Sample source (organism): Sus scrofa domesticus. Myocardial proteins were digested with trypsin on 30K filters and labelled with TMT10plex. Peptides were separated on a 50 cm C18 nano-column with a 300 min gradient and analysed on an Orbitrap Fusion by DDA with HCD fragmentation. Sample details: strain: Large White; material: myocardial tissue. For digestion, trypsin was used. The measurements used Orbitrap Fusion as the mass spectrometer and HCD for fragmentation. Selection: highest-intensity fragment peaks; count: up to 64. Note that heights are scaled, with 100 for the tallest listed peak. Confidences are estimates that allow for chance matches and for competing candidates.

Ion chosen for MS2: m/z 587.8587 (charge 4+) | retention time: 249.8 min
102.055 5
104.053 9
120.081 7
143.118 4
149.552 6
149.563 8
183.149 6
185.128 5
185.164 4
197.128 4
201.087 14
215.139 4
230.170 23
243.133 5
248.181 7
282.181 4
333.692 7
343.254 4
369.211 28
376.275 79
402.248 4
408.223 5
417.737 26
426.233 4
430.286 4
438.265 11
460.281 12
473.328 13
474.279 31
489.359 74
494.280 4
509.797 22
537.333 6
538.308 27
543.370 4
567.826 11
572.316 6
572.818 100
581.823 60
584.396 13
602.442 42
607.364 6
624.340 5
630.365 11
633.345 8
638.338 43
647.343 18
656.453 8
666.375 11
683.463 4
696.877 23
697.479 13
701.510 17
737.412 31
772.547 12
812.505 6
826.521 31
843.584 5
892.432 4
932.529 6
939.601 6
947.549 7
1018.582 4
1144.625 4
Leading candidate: (+229.16)-AHVEAPIAGSMVLAAVLLK(+229.16) [0.99]
PTMs: a TMT 6/10/11-plex tag on the N-terminus and a TMT 6/10/11-plex tag on K19; Monoisotopic mass: 2347.4067 Da; Mass error: -0.4 ppm; Share of listed intensity explained: 76%; Observed mass: 2347.406 Da; Residues the ladder does not order: A1-H2
Peak labels: {"imm E": 102.055, "imm M": 104.053, "internal-IA": 185.128, "internal-EA": 201.087, "tag ion": 230.170, "internal-API": 282.181, "b4^2": 333.692, "b5^2": 369.211, "y1": 376.275, "b6^2": 417.737, "internal-PIAGS": 426.233, "b2": 438.265, "b7^2": 474.279, "y2": 489.359, "b8^2": 509.797, "b3": 537.333, "b9^2": 538.308, "b10-H2O^2": 572.818, "b10^2": 581.823, "y3": 602.442, "b11-H2O^2": 638.338, "b11^2": 647.343, "b4": 666.375, "b12^2": 696.877, "y4": 701.510, "b5": 737.412, "y5": 772.547, "y6": 843.584, "b7": 947.549, "b8": 1018.582, "b10-H2O": 1144.625}